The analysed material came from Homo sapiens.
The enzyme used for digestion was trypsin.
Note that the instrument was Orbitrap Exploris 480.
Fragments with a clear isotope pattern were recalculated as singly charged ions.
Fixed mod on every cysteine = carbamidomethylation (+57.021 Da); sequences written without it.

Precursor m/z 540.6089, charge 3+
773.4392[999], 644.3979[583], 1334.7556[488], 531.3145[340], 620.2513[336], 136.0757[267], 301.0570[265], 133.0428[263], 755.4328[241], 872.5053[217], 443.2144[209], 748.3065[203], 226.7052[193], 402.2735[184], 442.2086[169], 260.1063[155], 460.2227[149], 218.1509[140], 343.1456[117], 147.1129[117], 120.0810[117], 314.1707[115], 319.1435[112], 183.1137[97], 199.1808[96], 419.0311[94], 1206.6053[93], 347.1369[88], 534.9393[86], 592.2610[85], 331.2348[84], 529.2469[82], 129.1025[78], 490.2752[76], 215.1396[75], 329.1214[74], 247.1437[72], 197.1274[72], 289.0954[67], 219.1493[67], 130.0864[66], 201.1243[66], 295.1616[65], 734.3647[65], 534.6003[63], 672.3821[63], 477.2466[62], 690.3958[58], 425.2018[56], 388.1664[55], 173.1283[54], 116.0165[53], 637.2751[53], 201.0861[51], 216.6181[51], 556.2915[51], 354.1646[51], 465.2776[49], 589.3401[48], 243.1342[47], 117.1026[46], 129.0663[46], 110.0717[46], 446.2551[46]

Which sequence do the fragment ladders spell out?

The precursor at m/z 540.6089, charge 3+, has a neutral mass of 1618.805 Da.

y series, reading in from the C-terminus, initial value water plus a proton (19.018):
y1 147.1129: +128.0951 = K
y2 218.1509: +71.0380 = A
y3 331.2348: +113.0839 = L/I
y4 402.2735: +71.0387 = A
y5 531.3145: +129.0410 = E
y6 644.3979: +113.0834 = L/I
y7 773.4392: +129.0413 = E
y8 872.5053: +99.0661 = V
Difference between MH+ and the last y ion: 747.31 = an unread stretch

b ladder from the N-terminus, baseline proton = 1.007:
b2 260.1063: +259.0990 = maybe C(+57.02) + V, or M + Q; order not shown
b3 347.1369: +87.0306 = S
b4 460.2227: +113.0858 = L/I
b5 620.2513: +160.0286 = C(+57.02)
b6 748.3065: +128.0552 = Q

Partial sequence: [gap 259.0990]SLCQVELEALAK. Leu and Ile weigh the same, so both are written L.

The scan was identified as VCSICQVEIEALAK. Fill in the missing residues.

VC[+57.0215] weighs 259.099, for the gap of 259.0990.
Total: 1618.806 Da calculated, 1618.805 Da from the precursor.

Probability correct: 0.99
Peak identities:
147.1129 y1+
218.1509 y2+
331.2348 y3+
402.2735 y4+
531.3145 y5+
644.3979 y6+
773.4392 y7+
872.5053 y8+
260.1063 b2+
347.1369 b3+
460.2227 b4+
620.2513 b5+
748.3065 b6+
129.1025 y1-H2O+
130.0864 y1-NH3+
201.1243 y2-NH3+
755.4328 y7-H2O+
442.2086 b4-H2O+
319.1435 a3+
592.2610 a5+
534.6003 precursor-H2O+++
534.9393 precursor-NH3+++
201.0861 EA internal
215.1396 EI-CO internal
243.1342 EI internal
289.0954 CQ internal
314.1707 IEA internal
388.1664 CQV internal
443.2144 EIEA internal
133.0428 C(cam) immonium